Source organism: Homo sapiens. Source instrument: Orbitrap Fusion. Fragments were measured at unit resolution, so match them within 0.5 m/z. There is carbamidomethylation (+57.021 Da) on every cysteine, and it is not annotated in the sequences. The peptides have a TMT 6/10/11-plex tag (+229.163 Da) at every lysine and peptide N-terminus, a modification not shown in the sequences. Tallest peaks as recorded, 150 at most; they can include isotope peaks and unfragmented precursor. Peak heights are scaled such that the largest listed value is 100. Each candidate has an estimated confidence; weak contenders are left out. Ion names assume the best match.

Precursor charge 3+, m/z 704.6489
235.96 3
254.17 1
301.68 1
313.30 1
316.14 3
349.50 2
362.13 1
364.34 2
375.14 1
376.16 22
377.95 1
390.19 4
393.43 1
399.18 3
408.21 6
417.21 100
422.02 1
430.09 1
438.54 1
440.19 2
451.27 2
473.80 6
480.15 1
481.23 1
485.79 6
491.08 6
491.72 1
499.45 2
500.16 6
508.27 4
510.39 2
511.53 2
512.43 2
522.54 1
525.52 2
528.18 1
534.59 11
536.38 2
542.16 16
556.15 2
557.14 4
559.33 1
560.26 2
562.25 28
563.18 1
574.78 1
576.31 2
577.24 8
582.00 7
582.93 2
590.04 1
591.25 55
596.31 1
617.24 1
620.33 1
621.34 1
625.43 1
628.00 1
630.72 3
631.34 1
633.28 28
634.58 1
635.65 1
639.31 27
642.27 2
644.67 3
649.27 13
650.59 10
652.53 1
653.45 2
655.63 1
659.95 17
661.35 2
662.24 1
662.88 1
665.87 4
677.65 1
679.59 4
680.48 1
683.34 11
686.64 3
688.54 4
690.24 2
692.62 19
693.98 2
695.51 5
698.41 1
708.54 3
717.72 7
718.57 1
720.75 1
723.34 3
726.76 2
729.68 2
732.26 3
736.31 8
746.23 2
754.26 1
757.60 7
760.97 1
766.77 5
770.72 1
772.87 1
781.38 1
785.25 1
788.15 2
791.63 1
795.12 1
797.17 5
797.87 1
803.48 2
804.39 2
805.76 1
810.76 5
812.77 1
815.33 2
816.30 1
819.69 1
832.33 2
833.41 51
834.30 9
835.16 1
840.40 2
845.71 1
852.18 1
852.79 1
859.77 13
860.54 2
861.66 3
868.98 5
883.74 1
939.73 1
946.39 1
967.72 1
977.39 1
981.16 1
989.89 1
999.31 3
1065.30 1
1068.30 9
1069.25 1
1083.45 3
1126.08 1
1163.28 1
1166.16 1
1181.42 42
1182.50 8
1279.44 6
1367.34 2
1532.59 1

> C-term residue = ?
Lysine, symbol K.

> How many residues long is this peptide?
It has 13 residues.

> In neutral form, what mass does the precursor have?
2110.925 Da, from (m/z − 1.00728) × 3.

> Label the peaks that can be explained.
376.16  y1
562.25  y2
649.27  y3
736.31  y4
833.41  y5
417.21  y5²⁺
473.80  y6²⁺
557.14  y7²⁺
630.72  y8²⁺
729.68  y10²⁺
390.19  b1
999.31  b6
500.16  b6²⁺
1279.44  b8
732.26  b10²⁺
868.98  b12²⁺
508.27  y7-H3PO4²⁺
556.15  b3-H3PO4
491.08  b6-H2O²⁺
1068.30  b7-H3PO4
534.59  b7-H3PO4²⁺
1181.42  b8-H3PO4
591.25  b8-H3PO4²⁺
683.34  b10-H3PO4²⁺
766.77  b11-H2O²⁺
859.77  b12-H2O²⁺
563.18  y2 13C
834.30  y5 13C
1069.25  b7-H3PO4 13C
1182.50  b8-H3PO4 13C

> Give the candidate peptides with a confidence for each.
CPS[+79.9663]PTM[+15.9949]S[+79.9663]LPSSWK - very high

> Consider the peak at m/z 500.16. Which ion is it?
m/z 500.16 = b6²⁺; the first 6 residues (CPSPTM), charge 2+.